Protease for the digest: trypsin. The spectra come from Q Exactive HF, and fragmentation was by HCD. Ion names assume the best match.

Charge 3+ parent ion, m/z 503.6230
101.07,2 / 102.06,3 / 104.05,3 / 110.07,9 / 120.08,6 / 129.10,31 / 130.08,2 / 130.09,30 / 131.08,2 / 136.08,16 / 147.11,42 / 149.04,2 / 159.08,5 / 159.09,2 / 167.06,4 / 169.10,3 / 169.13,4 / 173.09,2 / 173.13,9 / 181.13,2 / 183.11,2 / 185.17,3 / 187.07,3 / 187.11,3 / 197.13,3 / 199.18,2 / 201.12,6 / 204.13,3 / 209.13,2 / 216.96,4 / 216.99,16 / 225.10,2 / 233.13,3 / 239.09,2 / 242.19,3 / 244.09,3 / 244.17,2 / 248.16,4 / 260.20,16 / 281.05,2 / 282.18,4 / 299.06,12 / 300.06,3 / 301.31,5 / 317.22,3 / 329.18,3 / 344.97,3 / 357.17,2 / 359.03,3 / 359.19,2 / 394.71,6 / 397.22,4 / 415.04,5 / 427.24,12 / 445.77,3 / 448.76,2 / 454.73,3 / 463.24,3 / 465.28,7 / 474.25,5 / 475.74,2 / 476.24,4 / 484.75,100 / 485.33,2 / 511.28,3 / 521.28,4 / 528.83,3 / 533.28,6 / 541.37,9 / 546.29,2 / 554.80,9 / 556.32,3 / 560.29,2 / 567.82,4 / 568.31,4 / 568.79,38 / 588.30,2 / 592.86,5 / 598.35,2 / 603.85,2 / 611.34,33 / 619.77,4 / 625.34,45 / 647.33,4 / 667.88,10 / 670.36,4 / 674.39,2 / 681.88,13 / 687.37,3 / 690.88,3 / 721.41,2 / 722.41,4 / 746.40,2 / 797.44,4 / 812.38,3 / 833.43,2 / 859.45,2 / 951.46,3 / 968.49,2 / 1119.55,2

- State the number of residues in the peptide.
  Its length is 14 residues.

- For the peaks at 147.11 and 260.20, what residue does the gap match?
  gap=113.09; residue=leucine or isoleucine (L/I); residue mass=113.08

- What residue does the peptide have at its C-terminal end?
  The residue is lysine (K).

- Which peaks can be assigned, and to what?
  129.10 y1-H2O+; 130.09 y1-NH3+; 147.11 y1+; 159.08 a2+; 169.10 int(PA); 187.07 b2+; 242.19 y2-H2O+; 260.20 y2+; 282.18 int(PAL); 427.24 b8++; 465.28 y13+++; 475.74 b9-H2O++; 476.24 b9-NH3++; 484.75 b9++; 533.28 b10++; 541.37 y5+; 560.29 b11-NH3++; 568.79 b11++; 598.35 b5+; 603.85 y11-NH3++; 625.34 b12++; 681.88 b13++; 797.44 y8-NH3+; 951.46 b9-NH3+; 968.49 b9+; 1119.55 b11-NH3+

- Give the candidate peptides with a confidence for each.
  #1 DAVRRPGTDPALLK, secure, 99%